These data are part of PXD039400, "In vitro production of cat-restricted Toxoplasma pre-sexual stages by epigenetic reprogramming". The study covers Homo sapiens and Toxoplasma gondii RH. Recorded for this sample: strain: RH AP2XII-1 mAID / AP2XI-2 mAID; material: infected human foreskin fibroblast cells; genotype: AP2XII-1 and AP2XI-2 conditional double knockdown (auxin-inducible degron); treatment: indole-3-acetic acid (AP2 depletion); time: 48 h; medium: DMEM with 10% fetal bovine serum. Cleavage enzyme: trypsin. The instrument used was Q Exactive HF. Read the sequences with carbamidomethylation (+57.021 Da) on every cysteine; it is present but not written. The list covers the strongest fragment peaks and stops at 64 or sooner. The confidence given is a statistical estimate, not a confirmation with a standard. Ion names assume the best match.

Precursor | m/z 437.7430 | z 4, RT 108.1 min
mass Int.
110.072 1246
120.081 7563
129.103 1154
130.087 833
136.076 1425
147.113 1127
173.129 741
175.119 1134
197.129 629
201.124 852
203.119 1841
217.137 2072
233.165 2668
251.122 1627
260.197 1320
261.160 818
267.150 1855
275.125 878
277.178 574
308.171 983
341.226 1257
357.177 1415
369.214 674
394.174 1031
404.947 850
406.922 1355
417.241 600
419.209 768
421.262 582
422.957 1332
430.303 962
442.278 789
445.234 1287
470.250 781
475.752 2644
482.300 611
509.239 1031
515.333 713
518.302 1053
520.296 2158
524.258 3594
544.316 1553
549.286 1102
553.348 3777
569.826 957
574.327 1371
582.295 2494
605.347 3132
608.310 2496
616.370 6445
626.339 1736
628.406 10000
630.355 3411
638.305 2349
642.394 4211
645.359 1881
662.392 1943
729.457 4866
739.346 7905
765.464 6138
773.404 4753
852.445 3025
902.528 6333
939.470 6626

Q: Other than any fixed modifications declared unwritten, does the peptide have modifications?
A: No modifications to list.

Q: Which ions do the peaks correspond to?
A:
110.072,imm. H
120.081,imm. F
129.103,y1-H2O
130.087,y1-NH3
147.113,y1
260.197,y2
267.150,a2
308.171,int. AVH
369.214,int. PTGL
430.303,y4
445.234,int. AVHH
482.300,int. PTGLL
509.239,int. HHHP
520.296,y9 2+
569.826,y10 2+
605.347,y11 2+
628.406,y6
765.464,y7
902.528,y8

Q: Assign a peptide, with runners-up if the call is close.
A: {"FFMIAVHHHPTGLLK": "99%"}

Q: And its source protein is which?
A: Cytochrome C family oxidase subunit III subfamily protein (TGVEG_442760, V4YI37, Toxoplasma gondii), residues 8 to 22.

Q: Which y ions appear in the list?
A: y1, y2, y4, y6, y7, y8, y9, y10 and y11.